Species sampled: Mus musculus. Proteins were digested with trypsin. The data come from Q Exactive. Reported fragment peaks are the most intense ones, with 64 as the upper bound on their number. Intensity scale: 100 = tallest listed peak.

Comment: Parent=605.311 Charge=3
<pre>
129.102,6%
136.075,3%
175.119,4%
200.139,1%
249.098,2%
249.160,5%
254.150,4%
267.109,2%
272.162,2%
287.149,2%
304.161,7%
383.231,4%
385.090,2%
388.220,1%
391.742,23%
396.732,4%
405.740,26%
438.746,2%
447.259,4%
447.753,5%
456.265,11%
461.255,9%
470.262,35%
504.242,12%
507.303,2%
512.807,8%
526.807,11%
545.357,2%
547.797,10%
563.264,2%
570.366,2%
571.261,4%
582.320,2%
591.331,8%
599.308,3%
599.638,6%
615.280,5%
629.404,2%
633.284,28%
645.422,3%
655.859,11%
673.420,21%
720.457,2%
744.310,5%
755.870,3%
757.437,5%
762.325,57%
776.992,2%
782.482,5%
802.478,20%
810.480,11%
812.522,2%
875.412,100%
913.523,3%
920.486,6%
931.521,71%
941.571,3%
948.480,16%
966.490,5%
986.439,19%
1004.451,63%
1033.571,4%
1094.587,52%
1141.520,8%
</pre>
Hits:
1. FRKIQHELEEAEER - about even, 50%
2. FRKLQHELEEAEER - about even, 50%
Leucine and isoleucine cannot be told apart here.
Observed mass: 1812.911 Da
Fragment assignments, assuming the first:
<pre>
129.102,6% (?)
136.075,3% (?)
175.119,4% (y1)
200.139,1% (?)
249.098,2% (internal-HE-H2O)
249.160,5% (?)
254.150,4% (?)
267.109,2% (internal-HE)
272.162,2% (?)
287.149,2% (b2-NH3)
304.161,7% (y2)
383.231,4% (?)
385.090,2% (?)
388.220,1% (?)
391.742,23% (?)
396.732,4% (b6-H2O^2+)
405.740,26% (b6^2+)
438.746,2% (?)
447.259,4% (?)
447.753,5% (?)
456.265,11% (?)
461.255,9% (b7-H2O^2+)
470.262,35% (b7^2+)
504.242,12% (y4)
507.303,2% (internal-KIQH)
512.807,8% (?)
526.807,11% (b8^2+)
545.357,2% (b4)
547.797,10% (?)
563.264,2% (?)
570.366,2% (?)
571.261,4% (y9^2+)
582.320,2% (b9-H2O^2+)
591.331,8% (b9^2+)
599.308,3% (parent-H2O^3+)
599.638,6% (parent-NH3^3+)
615.280,5% (y5-H2O)
629.404,2% (?)
633.284,28% (y5)
645.422,3% (a5)
655.859,11% (b10^2+)
673.420,21% (b5)
720.457,2% (?)
744.310,5% (y6-H2O)
755.870,3% (y12^2+)
757.437,5% (?)
762.325,57% (y6)
776.992,2% (?)
782.482,5% (a6)
802.478,20% (?)
810.480,11% (b6)
812.522,2% (?)
875.412,100% (y7)
913.523,3% (?)
920.486,6% (?)
931.521,71% (?)
941.571,3% (?)
948.480,16% (?)
966.490,5% (?)
986.439,19% (y8-H2O)
1004.451,63% (y8)
1033.571,4% (?)
1094.587,52% (?)
1141.520,8% (y9)
</pre>